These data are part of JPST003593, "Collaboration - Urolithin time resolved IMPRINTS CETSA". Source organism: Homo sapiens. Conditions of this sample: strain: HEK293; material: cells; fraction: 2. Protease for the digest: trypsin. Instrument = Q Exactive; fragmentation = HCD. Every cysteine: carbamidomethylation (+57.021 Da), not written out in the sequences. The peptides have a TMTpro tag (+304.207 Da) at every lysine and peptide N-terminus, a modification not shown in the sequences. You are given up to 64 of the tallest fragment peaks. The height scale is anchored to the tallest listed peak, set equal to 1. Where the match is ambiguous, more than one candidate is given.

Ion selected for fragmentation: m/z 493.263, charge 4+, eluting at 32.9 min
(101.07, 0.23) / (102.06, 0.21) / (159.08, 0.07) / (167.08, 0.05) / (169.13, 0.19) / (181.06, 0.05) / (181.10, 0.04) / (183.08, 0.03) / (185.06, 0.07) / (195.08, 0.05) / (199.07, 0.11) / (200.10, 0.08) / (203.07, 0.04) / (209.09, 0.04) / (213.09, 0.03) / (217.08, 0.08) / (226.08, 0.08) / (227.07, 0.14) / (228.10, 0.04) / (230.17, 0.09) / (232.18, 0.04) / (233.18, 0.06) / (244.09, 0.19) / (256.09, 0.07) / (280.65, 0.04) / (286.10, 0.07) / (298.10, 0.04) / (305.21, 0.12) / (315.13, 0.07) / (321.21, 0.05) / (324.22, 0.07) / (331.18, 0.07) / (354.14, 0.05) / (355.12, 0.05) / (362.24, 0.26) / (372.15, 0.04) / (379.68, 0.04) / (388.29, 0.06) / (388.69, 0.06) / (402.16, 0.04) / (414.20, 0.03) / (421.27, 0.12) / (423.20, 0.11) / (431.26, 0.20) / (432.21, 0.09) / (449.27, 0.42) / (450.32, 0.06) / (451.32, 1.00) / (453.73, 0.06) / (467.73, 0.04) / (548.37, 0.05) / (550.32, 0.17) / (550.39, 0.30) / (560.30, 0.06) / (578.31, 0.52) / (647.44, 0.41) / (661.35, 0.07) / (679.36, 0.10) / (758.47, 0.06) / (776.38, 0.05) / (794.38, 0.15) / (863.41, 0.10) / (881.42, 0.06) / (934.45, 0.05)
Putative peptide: GSETDSAQDQPVK 99%
Molecular formula: C70[13C]14H138N18[15N]4O31
Theoretical neutral mass: 1969.0249 Da
Share of listed intensity explained: 74%
Backbone bonds with an ion: 9 of 12
Protein's organism: Homo sapiens
Observed mass: 1969.023 Da
Order not shown by the fragments: A7-Q10
Peaks accounted for: 101.07 (imm(Q)), 102.06 (imm(E)), 159.08 (int SA), 185.06 (int DS-18), 199.07 (int SE-18), 200.10 (int AQ), 203.07 (int DS), 217.08 (int SE), 244.09 (int QD), 305.21 (tag ion), 315.13 (int AQD), 324.22 (y3^2), 362.24 (b1), 372.15 (int QDQ), 402.16 (int DSAQ), 421.27 (a2), 431.26 (b2-18), 449.27 (b2), 451.32 (y1), 550.32 (a3), 550.39 (y2), 560.30 (b3-18), 578.31 (b3), 647.44 (y3), 661.35 (b4-18), 679.36 (b4), 758.47 (y4-17), 776.38 (b5-18), 794.38 (b5), 863.41 (b6-18), 881.42 (b6), 934.45 (b7-18)